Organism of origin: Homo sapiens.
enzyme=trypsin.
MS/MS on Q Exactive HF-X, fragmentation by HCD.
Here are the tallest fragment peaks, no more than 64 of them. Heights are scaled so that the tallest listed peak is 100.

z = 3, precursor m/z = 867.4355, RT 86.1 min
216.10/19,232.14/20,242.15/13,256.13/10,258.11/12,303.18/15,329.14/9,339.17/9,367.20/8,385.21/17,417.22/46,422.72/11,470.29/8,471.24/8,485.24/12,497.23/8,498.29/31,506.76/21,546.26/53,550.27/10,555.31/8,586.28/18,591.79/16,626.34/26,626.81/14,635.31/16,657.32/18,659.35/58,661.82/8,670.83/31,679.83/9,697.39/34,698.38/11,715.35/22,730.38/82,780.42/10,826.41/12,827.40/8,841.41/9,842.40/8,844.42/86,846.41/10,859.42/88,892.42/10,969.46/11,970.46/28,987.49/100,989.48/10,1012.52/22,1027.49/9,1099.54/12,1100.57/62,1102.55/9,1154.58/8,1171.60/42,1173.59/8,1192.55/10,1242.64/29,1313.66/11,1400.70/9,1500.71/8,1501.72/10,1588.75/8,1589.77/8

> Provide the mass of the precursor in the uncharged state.
2599.285 Da, found by subtracting 1.00728 from the m/z and multiplying the difference by 3.

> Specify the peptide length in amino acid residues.
Length: 27 residues.

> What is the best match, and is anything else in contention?
PSSLLGAAM[Oxidation]PASTSAAALQEALENAGR, secure

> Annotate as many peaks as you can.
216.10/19 [unassigned],232.14/20 [y2],242.15/13 [internal LQ],256.13/10 [internal PAS],258.11/12 [internal QE],303.18/15 [y3],329.14/9 [internal QEA],339.17/9 [unassigned],367.20/8 [b4-H2O],385.21/17 [b4],417.22/46 [y4],422.72/11 [unassigned],470.29/8 [a5],471.24/8 [unassigned],485.24/12 [y9-H2O^2+],497.23/8 [unassigned],498.29/31 [b5],506.76/21 [unassigned],546.26/53 [y5],550.27/10 [unassigned],555.31/8 [b6],586.28/18 [unassigned],591.79/16 [unassigned],626.34/26 [unassigned],626.81/14 [unassigned],635.31/16 [unassigned],657.32/18 [unassigned],659.35/58 [y6],661.82/8 [unassigned],670.83/31 [unassigned],679.83/9 [unassigned],697.39/34 [b8],698.38/11 [unassigned],715.35/22 [unassigned],730.38/82 [y7],780.42/10 [unassigned],826.41/12 [b9-H2O],827.40/8 [unassigned],841.41/9 [y8-H2O],842.40/8 [y8-NH3],844.42/86 [b9],846.41/10 [unassigned],859.42/88 [y8],892.42/10 [unassigned],969.46/11 [y9-H2O],970.46/28 [y9-NH3],987.49/100 [y9],989.48/10 [unassigned],1012.52/22 [b11],1027.49/9 [unassigned],1099.54/12 [b12],1100.57/62 [y10],1102.55/9 [unassigned],1154.58/8 [y11-NH3],1171.60/42 [y11],1173.59/8 [unassigned],1192.55/10 [unassigned],1242.64/29 [y12],1313.66/11 [unassigned],1400.70/9 [y14],1500.71/8 [unassigned],1501.72/10 [unassigned],1588.75/8 [unassigned],1589.77/8 [unassigned]

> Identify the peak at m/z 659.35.
The ion y6 accounts for m/z 659.35: the last 6 residues (LENAGR), charge 1+.

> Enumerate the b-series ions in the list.
b4, b5, b6, b8, b9, b11 and b12.

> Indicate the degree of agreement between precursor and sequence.
The calculated m/z is 867.4377, so the error is -2.5 ppm.

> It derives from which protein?
Nuclear pore complex protein Nup155 (NUP155, O75694), residues 2 to 28.